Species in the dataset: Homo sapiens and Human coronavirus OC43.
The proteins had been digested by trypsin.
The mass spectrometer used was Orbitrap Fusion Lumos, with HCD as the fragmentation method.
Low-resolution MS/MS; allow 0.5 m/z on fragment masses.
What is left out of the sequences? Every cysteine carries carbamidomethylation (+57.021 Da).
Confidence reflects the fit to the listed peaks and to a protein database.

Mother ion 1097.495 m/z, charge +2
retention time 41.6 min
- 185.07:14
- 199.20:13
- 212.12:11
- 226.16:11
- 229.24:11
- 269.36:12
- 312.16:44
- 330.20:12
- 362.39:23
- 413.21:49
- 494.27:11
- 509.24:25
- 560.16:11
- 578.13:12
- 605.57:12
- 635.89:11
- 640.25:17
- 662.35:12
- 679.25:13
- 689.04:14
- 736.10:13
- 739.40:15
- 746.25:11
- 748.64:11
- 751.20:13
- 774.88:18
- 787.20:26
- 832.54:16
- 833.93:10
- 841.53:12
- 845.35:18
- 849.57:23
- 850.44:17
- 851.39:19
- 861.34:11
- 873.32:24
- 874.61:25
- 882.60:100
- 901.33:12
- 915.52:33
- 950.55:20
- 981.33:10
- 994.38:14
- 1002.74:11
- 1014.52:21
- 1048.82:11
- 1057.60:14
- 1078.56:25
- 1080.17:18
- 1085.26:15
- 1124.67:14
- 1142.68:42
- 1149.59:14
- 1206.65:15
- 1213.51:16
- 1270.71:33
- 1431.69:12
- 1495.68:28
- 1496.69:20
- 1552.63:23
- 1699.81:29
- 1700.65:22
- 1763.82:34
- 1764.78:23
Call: [+42.0106]-ADTTPNGPQGAGAVQFMM[+15.9949]TNK
Match probability: 95%
Competing matches: none
Formula: C91H144N26O33S2
Bonds covered: 15 of 20
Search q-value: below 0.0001
Protein match: Transmembrane protein 33 (TMEM33, P57088)
Labelled peaks: 229.24 b2, 312.16 b3-H2O, 330.20 b3, 362.39 y3, 413.21 b4-H2O, 509.24 y4, 635.89 y12++, 640.25 y5, 748.64 y14++, 787.20 y6, 833.93 y16++, 882.60 y17++, 915.52 y7, 981.33 b10, 1014.52 y8, 1142.68 y10, 1213.51 y11, 1270.71 y12, 1495.68 y14, 1496.69 y14 isotope, 1552.63 y15, 1763.82 y17, 1764.78 y17 isotope